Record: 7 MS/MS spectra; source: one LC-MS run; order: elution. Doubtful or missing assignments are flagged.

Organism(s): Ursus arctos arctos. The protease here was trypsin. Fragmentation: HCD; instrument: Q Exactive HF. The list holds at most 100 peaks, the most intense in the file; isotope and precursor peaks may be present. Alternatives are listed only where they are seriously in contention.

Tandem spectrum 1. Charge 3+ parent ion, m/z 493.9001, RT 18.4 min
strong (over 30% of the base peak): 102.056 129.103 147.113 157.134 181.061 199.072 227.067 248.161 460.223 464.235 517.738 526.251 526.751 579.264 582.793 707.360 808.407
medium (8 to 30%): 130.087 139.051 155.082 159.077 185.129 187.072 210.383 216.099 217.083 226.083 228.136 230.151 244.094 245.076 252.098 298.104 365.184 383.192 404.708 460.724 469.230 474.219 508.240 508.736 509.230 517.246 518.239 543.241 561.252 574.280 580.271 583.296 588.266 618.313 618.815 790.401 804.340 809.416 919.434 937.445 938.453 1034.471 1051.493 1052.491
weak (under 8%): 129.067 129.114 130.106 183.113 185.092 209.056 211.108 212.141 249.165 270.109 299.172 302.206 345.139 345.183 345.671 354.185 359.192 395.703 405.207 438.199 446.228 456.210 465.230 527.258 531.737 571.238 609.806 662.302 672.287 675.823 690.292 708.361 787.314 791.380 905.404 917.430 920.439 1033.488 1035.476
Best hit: EDALNETKDSETK
Assignment confidence: firm
Alternative assignments: nothing close
Stretches of unproven order: S10-E11
Peaks accounted for: 147.113 (y1) | 248.161 (y2) | 464.235 (y4) | 579.264 (y5) | 707.360 (y6) | 354.185 (y6++) | 808.407 (y7) | 404.708 (y7++) | 937.445 (y8) | 469.230 (y8++) | 1051.493 (y9) | 526.251 (y9++) | 582.793 (y10++) | 618.313 (y11++) | 675.823 (y12++) | 245.076 (b2) | 543.241 (b5) | 672.287 (b6) | 508.736 (b9++) | 129.103 (y1-H2O) | 130.087 (y1-NH3) | 230.151 (y2-H2O) | 359.192 (y3-H2O) | 446.228 (y4-H2O) | 561.252 (y5-H2O) | 345.183 (y6-H2O++) | 345.671 (y6-NH3++) | 790.401 (y7-H2O) | 791.380 (y7-NH3) | 395.703 (y7-H2O++) | 919.434 (y8-H2O) | 460.223 (y8-H2O++) | 1033.488 (y9-H2O) | 1034.471 (y9-NH3) | 517.246 (y9-H2O++) | 517.738 (y9-NH3++) | 574.280 (y10-NH3++) | 609.806 (y11-NH3++) | 227.067 (b2-H2O) | 298.104 (b3-H2O) | 102.056 (a1) | 217.083 (a2) | 157.134 (int AL-CO) | 159.077 (int DA-CO) | 185.129 (int AL) | 187.072 (int DA) | 216.099 (int NE-CO) | 226.083 (int NE-H2O) | 228.136 (int LN) | 244.094 (int NE) | 299.172 (int ALN) | 345.139 (int NET) | 474.219 (int ETKD) | 130.106 (y1-H2O iso1) | 249.165 (y2 iso1) | 405.207 (y7++ iso1) | 460.724 (y8-H2O++ iso1) | 518.239 (y9-NH3++ iso1) | 526.751 (y9++ iso1) | 527.258 (y9++ iso2) | 580.271 (y5 iso1) | 583.296 (y10++ iso1) | 618.815 (y11++ iso1) | 708.361 (y6 iso1) | 809.416 (y7 iso1) | 920.439 (y8-H2O iso1) | 938.453 (y8 iso1) | 1035.476 (y9-NH3 iso1) | 1052.491 (y9 iso1)

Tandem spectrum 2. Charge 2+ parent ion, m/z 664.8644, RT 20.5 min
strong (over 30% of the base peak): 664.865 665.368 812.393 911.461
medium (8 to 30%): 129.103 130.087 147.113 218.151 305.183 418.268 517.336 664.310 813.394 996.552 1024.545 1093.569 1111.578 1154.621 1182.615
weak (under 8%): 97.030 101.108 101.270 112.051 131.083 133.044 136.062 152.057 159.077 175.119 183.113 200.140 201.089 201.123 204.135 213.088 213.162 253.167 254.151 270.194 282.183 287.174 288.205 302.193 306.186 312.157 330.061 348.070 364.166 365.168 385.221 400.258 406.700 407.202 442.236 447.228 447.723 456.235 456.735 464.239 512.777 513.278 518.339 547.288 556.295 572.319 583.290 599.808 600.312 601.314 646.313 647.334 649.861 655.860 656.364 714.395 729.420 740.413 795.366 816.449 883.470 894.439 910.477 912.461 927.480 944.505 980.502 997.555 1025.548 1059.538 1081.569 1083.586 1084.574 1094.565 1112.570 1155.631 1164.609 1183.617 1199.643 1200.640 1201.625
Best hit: LRDQSPDVLSAK
Assignment confidence: firm
Alternative assignments: nothing close
Stretches of unproven order: L1-R2, P6-D7
Peaks accounted for: 147.113 (y1) | 218.151 (y2) | 305.183 (y3) | 418.268 (y4) | 517.336 (y5) | 729.420 (y7) | 816.449 (y8) | 944.505 (y9) | 1059.538 (y10) | 270.194 (b2) | 385.221 (b3) | 513.278 (b4) | 600.312 (b5) | 812.393 (b7) | 406.700 (b7++) | 911.461 (b8) | 456.235 (b8++) | 1024.545 (b9) | 512.777 (b9++) | 1111.578 (b10) | 556.295 (b10++) | 1182.615 (b11) | 129.103 (y1-H2O) | 130.087 (y1-NH3) | 200.140 (y2-H2O) | 201.123 (y2-NH3) | 287.174 (y3-H2O) | 400.258 (y4-H2O) | 927.480 (y9-NH3) | 599.808 (y11-NH3++) | 253.167 (b2-NH3) | 583.290 (b5-NH3) | 795.366 (b7-NH3) | 894.439 (b8-NH3) | 447.228 (b8-H2O++) | 447.723 (b8-NH3++) | 1093.569 (b10-H2O) | 547.288 (b10-H2O++) | 1164.609 (b11-H2O) | 572.319 (a5) | 883.470 (a8) | 996.552 (a9) | 1083.586 (a10) | 1154.621 (a11) | 655.860 (parent-H2O++) | 664.865 (parent++) | 131.083 (int SA-CO) | 159.077 (int SA) | 213.088 (int PD) | 213.162 (int VL) | 312.157 (int PDV) | 101.108 (imm K) | 306.186 (y3 iso1) | 407.202 (b7++ iso1) | 456.735 (b8++ iso1) | 518.339 (y5 iso1) | 601.314 (b5 iso1) | 656.364 (parent-H2O++ iso1) | 665.368 (parent++ iso1) | 813.394 (b7 iso1) | 912.461 (b8 iso1) | 997.555 (a9 iso1) | 1025.548 (b9 iso1) | 1094.565 (b10-H2O iso1) | 1155.631 (a11 iso1) | 1183.617 (b11 iso1)

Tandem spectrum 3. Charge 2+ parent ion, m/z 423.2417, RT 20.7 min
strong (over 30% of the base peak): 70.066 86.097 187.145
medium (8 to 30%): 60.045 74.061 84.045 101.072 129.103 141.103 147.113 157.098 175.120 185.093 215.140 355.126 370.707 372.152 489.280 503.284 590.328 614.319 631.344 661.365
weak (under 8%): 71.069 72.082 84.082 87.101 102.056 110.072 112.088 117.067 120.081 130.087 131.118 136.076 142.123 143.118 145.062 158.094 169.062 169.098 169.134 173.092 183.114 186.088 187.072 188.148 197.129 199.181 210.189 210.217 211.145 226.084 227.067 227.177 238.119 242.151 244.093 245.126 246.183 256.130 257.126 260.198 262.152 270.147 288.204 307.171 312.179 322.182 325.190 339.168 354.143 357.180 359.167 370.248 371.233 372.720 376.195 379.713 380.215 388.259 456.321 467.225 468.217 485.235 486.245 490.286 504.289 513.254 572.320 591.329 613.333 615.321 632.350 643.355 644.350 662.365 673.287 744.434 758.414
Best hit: TLQDQLK
Assignment confidence: good
Alternative assignments: nothing close
Stretches of unproven order: none
Peaks accounted for: 147.113 (y1) | 260.198 (y2) | 388.259 (y3) | 503.284 (y4) | 631.344 (y5) | 744.434 (y6) | 372.720 (y6++) | 215.140 (b2) | 129.103 (y1-H2O) | 130.087 (y1-NH3) | 370.248 (y3-H2O) | 371.233 (y3-NH3) | 613.333 (y5-H2O) | 614.319 (y5-NH3) | 307.171 (y5-H2O++) | 197.129 (b2-H2O) | 325.190 (b3-H2O) | 74.061 (a1) | 187.145 (a2) | 242.151 (int LQ) | 244.093 (int QD) | 357.180 (int LQD) | 372.152 (int QDQ) | 485.235 (int LQDQ) | 84.045 (imm Q-NH3) | 84.082 (imm K-NH3) | 86.097 (imm L/I) | 101.072 (imm Q) | 87.101 (imm L/I iso1) | 188.148 (a2 iso1) | 504.289 (y4 iso1) | 615.321 (y5-NH3 iso1) | 632.350 (y5 iso1)

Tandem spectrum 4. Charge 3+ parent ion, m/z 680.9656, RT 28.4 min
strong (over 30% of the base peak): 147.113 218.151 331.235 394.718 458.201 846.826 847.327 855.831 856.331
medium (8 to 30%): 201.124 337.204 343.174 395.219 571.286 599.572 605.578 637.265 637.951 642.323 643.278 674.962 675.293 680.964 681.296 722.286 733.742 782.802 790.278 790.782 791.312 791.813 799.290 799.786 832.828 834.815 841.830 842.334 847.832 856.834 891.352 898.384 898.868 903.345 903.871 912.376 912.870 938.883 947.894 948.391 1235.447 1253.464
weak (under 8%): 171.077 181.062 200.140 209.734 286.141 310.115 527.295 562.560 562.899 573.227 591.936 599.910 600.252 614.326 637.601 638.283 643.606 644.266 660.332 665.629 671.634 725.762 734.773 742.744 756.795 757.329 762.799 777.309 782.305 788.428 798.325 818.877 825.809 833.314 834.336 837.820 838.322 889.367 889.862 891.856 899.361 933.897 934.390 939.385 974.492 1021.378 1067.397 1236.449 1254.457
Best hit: no confident match

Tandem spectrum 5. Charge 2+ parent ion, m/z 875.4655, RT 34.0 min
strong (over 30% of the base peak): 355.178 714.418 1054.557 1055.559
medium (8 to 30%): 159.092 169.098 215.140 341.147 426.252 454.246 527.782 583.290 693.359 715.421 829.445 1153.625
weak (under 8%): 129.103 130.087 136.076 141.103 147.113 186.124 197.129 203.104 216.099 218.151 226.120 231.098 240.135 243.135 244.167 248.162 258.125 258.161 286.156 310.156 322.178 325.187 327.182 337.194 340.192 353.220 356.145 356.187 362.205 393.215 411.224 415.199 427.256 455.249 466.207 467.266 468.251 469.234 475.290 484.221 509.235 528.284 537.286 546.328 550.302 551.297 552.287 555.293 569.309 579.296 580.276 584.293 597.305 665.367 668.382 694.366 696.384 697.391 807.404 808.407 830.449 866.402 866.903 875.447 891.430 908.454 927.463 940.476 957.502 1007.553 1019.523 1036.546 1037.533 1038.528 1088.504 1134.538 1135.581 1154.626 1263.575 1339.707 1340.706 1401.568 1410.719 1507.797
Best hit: EIPAWVPQDPAALNTK
Assignment confidence: firm
Alternative assignments: nothing close
Stretches of unproven order: E1-I2, P10-A11
Peaks accounted for: 147.113 (y1) | 248.162 (y2) | 362.205 (y3) | 475.290 (y4) | 546.328 (y5) | 714.418 (y7) | 829.445 (y8) | 957.502 (y9) | 1054.557 (y10) | 527.782 (y10++) | 1153.625 (y11) | 1339.707 (y12) | 1507.797 (y14) | 243.135 (b2) | 340.192 (b3) | 411.224 (b4) | 597.305 (b5) | 129.103 (y1-H2O) | 130.087 (y1-NH3) | 940.476 (y9-NH3) | 1036.546 (y10-H2O) | 1037.533 (y10-NH3) | 322.178 (b3-H2O) | 393.215 (b4-H2O) | 579.296 (b5-H2O) | 215.140 (a2) | 569.309 (a5) | 141.103 (int PA-CO) | 169.098 (int PA) | 197.129 (int VP) | 216.099 (int NT) | 226.120 (int PQ) | 240.135 (int PAA) | 258.125 (int AW) | 258.161 (int WV-CO) | 286.156 (int WV) | 325.187 (int VPQ) | 341.147 (int PQD) | 353.220 (int PAAL) | 355.178 (int PAW) | 454.246 (int PAWV) | 467.266 (int PAALN) | 509.235 (int PQDPA) | 551.297 (int PAWVP) | 580.276 (int PQDPAA) | 159.092 (imm W) | 455.249 (int PAWV iso1) | 528.284 (y10++ iso1) | 715.421 (y7 iso1) | 830.449 (y8 iso1) | 1038.528 (y10-NH3 iso1) | 1055.559 (y10 iso1) | 1154.626 (y11 iso1) | 1340.706 (y12 iso1)

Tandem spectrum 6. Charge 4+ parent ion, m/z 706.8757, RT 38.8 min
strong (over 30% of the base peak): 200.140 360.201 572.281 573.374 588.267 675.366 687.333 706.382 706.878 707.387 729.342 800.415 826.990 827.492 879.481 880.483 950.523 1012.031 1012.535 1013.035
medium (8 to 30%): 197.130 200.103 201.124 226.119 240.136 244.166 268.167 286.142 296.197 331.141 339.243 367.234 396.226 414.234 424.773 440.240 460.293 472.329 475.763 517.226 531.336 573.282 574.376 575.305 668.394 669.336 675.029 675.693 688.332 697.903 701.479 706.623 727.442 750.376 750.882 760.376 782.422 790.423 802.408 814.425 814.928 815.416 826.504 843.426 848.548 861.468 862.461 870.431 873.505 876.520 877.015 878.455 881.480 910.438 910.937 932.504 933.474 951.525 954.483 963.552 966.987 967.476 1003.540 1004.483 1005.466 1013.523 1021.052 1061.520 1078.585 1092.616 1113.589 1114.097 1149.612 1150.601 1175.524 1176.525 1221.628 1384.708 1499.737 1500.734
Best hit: not identified

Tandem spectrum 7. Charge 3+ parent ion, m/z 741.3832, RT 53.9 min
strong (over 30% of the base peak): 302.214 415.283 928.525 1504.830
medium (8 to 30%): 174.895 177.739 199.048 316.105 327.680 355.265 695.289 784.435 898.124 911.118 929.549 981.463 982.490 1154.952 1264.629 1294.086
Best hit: none found